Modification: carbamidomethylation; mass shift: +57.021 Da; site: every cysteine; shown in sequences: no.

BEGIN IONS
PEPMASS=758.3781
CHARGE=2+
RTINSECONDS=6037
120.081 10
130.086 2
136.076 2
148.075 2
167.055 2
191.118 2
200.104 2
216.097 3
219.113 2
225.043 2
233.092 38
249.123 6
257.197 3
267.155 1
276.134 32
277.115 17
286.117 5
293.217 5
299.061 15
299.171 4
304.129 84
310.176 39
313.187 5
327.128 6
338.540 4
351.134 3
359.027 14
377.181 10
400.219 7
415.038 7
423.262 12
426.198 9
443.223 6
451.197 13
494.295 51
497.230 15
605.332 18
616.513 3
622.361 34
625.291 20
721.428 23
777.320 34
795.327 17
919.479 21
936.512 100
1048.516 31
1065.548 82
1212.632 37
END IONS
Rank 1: [Formyl]-FGAFENTVQAIYK, probability 85%
Mods: formylation on the N-terminus | Calculated monoisotopic mass: 1514.7405 Da | Intensity explained: 84% | Cleavages seen: 9 of 12 | Taxon: Chlamydomonas reinhardtii
Interpreted peaks: y2 (310.18), y3 (423.26), y4 (494.30), y5 (622.36), y6 (721.43), y8 (936.51), y9 (1065.55), y10 (1212.63), b2 (233.09), b3 (304.13), b4 (451.20), b7 (795.33), y1-17 (130.09), y5-17 (605.33), y8-17 (919.48), y9-17 (1048.52), b3-18 (286.12), b7-18 (777.32), a1 (148.08), a3 (276.13), int(AF-28) (191.12), int(QA) (200.10), int(NT) (216.10), int(AF) (219.11), int(VQA) (299.17), int(QAI) (313.19), int(TVQA) (400.22), int(NTVQ) (443.22), imm(F) (120.08), imm(Y) (136.08)

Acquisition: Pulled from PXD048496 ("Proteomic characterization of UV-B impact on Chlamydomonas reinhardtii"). The sample originates from Chlamydomonas reinhardtii. Recorded for this sample: material: cells, membrane-enriched pellet; treatment: control (UV-B blocked); time: 16 h; medium: High Salt Medium. Peptides were produced with trypsin as the protease. Instrument of acquisition: Q Exactive HF.